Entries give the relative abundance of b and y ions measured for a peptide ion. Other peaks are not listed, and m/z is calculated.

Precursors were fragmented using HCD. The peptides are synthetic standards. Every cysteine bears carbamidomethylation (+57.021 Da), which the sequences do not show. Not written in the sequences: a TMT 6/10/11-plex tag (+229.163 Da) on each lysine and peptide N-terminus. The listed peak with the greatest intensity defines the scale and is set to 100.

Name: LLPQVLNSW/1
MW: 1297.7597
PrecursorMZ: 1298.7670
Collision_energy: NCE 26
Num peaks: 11
343.254 22 b1
456.338 100 b2
553.391 2 b3
618.325 3 y5
681.450 29 b4
780.518 52 b5
843.436 51 y7
893.602 38 b6
956.520 12 y8
1007.645 20 b7
1094.677 15 b8

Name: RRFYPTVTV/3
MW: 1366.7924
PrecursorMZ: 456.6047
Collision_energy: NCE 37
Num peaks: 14
118.086 33 y1
219.134 47 y2
271.690 4 b2²⁺
386.271 3 b1
419.250 1 y4
426.756 17 b4²⁺
475.282 14 b5²⁺
516.303 5 y5
525.806 100 b6²⁺
575.340 24 b7²⁺
625.864 3 b8²⁺
689.441 1 b3
852.504 1 b4
1050.605 2 b6

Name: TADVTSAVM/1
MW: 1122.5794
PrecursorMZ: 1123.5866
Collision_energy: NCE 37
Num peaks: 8
331.218 12 b1
402.255 8 b2
517.282 100 b3
616.350 18 b4
717.398 16 b5
804.430 19 b6
875.467 8 b7
974.536 1 b8

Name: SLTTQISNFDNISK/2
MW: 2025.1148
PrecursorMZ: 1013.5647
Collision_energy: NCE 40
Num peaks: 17
317.202 84 b1
376.276 81 y1
430.286 60 b2
463.308 68 y2
531.334 44 b3
576.392 19 y3
632.382 42 b4
690.435 59 y4
760.440 100 b5
805.462 24 y5
873.524 26 b6
952.530 14 y6
960.556 21 b7
1074.599 16 b8
1153.605 17 y8
1336.695 10 b10
1450.738 8 b11

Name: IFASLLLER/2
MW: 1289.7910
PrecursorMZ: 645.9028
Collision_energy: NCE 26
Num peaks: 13
175.119 90 y1
304.162 7 y2
343.254 90 b1
490.323 18 b2
561.360 15 b3
648.392 12 b4
730.446 17 y6
761.476 30 b5
801.483 25 y7
874.560 58 b6
948.551 100 y8
987.644 39 b7
1116.687 72 b8

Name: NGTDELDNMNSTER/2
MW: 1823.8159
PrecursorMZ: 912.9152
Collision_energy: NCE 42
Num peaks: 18
175.119 100 y1
304.162 13 y2
344.213 50 b1
401.235 24 b2
405.209 10 y3
492.241 21 y4
502.282 19 b3
606.284 10 y5
617.309 79 b4
737.325 7 y6
746.352 64 b5
851.368 75 y7
859.436 15 b6
966.395 5 y8
974.463 37 b7
1079.479 12 y9
1088.506 17 b8
1208.521 18 y10

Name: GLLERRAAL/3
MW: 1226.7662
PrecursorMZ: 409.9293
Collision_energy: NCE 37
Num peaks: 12
132.102 22 y1
203.139 7 y2
287.192 32 b1
293.693 19 y5²⁺
358.214 3 y6²⁺
399.755 9 b5²⁺
400.276 100 b2
414.756 7 y7²⁺
430.277 10 y4
513.360 26 b3
642.402 15 b4
798.503 2 b5

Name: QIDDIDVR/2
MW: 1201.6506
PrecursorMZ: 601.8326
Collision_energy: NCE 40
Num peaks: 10
175.119 26 y1
274.187 100 y2
358.229 11 b1
471.313 7 b2
502.298 6 y4
586.340 11 b3
617.325 4 y5
701.367 25 b4
814.451 3 b5
929.478 14 b6

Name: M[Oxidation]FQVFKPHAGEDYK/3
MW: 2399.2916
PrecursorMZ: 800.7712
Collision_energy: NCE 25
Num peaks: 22
376.276 13 y1
377.206 20 b1
539.339 93 y2
573.293 27 y8²⁺
628.367 100 b6²⁺
652.333 7 b3
654.366 13 y3
745.423 40 b8²⁺
751.922 20 y9²⁺
780.942 40 b9²⁺
783.409 7 y4
825.456 27 y10²⁺
840.430 40 y5
873.974 13 b11²⁺
874.990 20 y11²⁺
911.467 33 y6
931.487 87 b12²⁺
939.020 7 y12²⁺
1012.554 33 y13²⁺
1048.526 7 y7
1145.579 67 y8
1255.727 13 b6

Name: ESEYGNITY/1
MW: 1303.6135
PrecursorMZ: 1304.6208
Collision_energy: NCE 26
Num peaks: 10
359.213 11 b1
446.245 6 b2
575.287 31 b3
730.341 2 y6
738.351 34 b4
795.372 20 b5
909.415 80 b6
946.415 2 y8
1022.499 100 b7
1123.547 59 b8

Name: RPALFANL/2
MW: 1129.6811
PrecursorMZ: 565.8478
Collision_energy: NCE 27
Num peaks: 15
132.102 4 y1
246.145 24 y2
317.182 4 y3
334.226 6 b4²⁺
386.271 14 b1
407.760 14 b5²⁺
443.279 31 b6²⁺
464.250 2 y4
500.301 100 b7²⁺
554.361 2 b3
667.445 8 b4
745.424 4 y7
814.514 9 b5
885.551 19 b6
999.594 5 b7